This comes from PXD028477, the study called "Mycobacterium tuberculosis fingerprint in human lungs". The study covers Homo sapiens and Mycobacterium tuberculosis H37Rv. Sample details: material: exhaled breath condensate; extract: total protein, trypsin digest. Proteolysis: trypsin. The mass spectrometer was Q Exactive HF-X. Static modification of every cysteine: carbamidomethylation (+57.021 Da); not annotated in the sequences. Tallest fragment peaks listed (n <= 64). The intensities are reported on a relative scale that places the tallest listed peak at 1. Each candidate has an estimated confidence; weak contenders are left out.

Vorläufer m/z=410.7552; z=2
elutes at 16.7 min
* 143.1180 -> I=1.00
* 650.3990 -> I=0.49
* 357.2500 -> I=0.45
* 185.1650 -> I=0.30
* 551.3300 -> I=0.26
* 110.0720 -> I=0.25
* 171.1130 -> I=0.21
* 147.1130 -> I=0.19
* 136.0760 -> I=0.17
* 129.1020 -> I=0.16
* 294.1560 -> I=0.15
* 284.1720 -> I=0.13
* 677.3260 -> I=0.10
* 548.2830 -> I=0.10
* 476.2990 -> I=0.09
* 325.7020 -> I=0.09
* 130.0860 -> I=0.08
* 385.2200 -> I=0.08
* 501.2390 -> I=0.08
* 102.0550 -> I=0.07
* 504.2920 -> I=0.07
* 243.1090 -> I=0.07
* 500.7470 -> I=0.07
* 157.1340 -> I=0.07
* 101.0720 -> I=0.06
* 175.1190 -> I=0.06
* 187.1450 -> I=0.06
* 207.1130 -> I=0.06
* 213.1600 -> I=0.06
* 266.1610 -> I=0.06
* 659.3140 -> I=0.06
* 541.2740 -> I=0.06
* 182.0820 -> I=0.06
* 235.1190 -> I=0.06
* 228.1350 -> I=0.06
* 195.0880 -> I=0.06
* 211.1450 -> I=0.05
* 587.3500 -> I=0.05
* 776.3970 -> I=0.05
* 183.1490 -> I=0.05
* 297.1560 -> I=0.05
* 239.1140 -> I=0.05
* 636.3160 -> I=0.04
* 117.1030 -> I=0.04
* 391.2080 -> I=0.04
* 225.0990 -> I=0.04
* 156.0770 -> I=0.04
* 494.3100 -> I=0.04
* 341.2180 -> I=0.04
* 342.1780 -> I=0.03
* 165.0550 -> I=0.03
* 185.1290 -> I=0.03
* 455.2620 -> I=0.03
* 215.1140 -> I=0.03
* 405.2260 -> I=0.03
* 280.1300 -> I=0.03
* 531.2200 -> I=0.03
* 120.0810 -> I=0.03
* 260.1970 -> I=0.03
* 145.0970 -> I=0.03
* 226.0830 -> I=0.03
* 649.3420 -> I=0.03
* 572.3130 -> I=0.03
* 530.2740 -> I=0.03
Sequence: GIVGHPIK - 0.99
Chemical formula: C38H65N11O9
Monoisotopic mass: 819.4967 Da
Precursor mass error: -1.0 ppm
Matched intensity: 59%
Bond coverage: 6 of 7
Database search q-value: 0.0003
Protein match: ATP synthase subunit a (atpB, P9WPV7)
Protein's organism: Mycobacterium tuberculosis
Order not fixed by the main ion series: G1-I2
Assigned peaks: 143.12 -> a2, 650.40 -> y6, 357.25 -> y3, 551.33 -> y5, 110.07 -> H immonium, 171.11 -> b2, 147.11 -> y1, 129.10 -> y1-H2O, 294.16 -> internal VGH, 476.30 -> y4-H2O, 325.70 -> y6²⁺, 130.09 -> y1-NH3, 235.12 -> internal HP, 195.09 -> internal GH, 211.15 -> internal PI, 183.15 -> internal PI-CO, 391.21 -> internal VGHP, 494.31 -> y4, 405.23 -> internal GHPI, 260.20 -> y2
Probable second peptide in the scan: LVQNVEYTHK [z=3] - 213.16 -> b2, 284.17 -> y2, 341.22 -> b3, 385.22 -> y3, 455.26 -> b4, 548.28 -> y4, 677.33 -> y5, 776.40 -> y6